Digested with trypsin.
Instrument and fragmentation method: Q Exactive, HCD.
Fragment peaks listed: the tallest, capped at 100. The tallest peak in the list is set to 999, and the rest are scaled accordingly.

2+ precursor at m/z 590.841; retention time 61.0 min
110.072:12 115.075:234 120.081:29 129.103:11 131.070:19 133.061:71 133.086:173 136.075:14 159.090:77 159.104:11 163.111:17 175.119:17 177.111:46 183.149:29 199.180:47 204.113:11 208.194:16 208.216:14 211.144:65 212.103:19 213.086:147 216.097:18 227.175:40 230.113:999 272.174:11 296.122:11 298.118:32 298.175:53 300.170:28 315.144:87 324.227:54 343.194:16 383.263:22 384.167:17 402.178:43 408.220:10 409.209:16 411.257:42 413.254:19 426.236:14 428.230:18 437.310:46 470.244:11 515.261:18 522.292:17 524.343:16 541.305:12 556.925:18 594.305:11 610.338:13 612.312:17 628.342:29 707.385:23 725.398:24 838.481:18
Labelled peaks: {"133.061": "y1 +N", "230.113": "y2 +P", "343.194": "y3 +I", "227.175": "b2 +II", "413.254": "b3 +W", "541.305": "b4 +Q", "628.342": "b5 +S", "725.398": "b6 +P", "838.481": "b7 +L", "212.103": "y2-H2O", "213.086": "y2-NH3", "610.338": "b5-H2O", "707.385": "b6-H2O", "199.180": "a2", "183.149": "internal PL-CO", "211.144": "internal PL", "216.097": "internal QS", "272.174": "internal IW-CO", "298.175": "internal SPL", "300.170": "internal IW", "315.144": "internal WQ", "324.227": "internal PLI", "384.167": "internal WQS-H2O", "402.178": "internal WQS", "411.257": "internal SPLI", "426.236": "internal QSPL", "428.230": "internal IWQ", "515.261": "internal IWQS", "159.090": "immonium W"}
ID: IIWQSPLIPN
Probability: 0.99
Matched intensity: 71% | Bond coverage: 8 of 9 | Measured neutral mass: 1179.667 Da | Peptide ends: one end was not made by the enzyme | Order taken from the database: none